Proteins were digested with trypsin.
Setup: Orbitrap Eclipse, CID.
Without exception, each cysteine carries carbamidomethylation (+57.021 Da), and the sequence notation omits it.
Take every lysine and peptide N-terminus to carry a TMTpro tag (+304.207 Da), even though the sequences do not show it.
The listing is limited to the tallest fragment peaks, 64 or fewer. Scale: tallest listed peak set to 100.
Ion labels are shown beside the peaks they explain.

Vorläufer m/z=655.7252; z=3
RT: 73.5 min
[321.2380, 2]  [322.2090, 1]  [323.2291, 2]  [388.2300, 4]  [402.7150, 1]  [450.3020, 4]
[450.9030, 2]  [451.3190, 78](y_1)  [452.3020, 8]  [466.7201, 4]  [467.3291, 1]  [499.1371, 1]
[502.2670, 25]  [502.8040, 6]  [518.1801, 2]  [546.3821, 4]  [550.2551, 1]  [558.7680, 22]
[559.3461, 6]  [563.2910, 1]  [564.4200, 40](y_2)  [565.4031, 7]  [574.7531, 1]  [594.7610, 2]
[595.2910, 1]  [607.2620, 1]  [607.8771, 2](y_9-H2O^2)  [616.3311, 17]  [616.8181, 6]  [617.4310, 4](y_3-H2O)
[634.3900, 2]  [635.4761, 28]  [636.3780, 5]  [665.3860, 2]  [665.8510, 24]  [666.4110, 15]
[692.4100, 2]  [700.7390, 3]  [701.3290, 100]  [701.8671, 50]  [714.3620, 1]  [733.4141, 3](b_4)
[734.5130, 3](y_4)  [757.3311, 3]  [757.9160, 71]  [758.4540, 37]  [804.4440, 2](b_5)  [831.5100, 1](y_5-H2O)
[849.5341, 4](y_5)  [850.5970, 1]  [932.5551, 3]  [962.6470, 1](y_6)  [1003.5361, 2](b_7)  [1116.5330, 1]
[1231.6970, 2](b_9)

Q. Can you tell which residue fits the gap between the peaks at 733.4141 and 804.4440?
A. For a gap of 71.0299, the match is alanine (A), with residue mass 71.0371.

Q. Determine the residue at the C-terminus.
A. Lysine (K)

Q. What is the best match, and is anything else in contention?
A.
1) NVSQAQALDVALK (very strong)

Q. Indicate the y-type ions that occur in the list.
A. y1, y2, y4, y5 and y6.